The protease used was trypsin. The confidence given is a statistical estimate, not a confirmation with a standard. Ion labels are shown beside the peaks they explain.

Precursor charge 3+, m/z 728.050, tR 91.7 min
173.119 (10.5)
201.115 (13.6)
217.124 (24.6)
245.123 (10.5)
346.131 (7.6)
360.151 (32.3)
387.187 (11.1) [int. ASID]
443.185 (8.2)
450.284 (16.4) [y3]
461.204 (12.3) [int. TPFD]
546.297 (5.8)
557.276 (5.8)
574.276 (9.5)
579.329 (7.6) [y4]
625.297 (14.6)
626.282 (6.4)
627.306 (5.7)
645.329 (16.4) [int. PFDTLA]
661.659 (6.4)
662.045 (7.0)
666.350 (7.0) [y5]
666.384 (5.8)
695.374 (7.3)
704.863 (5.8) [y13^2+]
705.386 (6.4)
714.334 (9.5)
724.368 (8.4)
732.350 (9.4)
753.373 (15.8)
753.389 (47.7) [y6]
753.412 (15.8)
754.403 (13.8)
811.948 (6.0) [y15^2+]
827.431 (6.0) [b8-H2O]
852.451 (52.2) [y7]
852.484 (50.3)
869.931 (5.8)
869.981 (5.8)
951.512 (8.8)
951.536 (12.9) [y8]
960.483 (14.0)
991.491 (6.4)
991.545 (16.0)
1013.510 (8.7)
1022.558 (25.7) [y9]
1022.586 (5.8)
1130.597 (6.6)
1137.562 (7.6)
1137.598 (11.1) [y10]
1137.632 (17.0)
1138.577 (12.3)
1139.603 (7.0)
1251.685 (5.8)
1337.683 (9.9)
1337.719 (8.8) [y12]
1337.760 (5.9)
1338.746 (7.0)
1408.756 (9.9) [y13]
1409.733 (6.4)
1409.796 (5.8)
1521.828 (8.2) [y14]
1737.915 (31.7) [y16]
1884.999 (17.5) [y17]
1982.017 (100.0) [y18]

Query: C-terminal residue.
Lysine (K).

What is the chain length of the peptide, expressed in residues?
20 residues.

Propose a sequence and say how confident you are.
VTPFDTLASIDAVVSSEFRK - very strong

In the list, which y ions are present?
y3, y4, y5, y6, y7, y8, y9, y10, y12, y13, y14, y15, y16, y17 and y18.

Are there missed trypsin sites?
It contains 1, located after R19.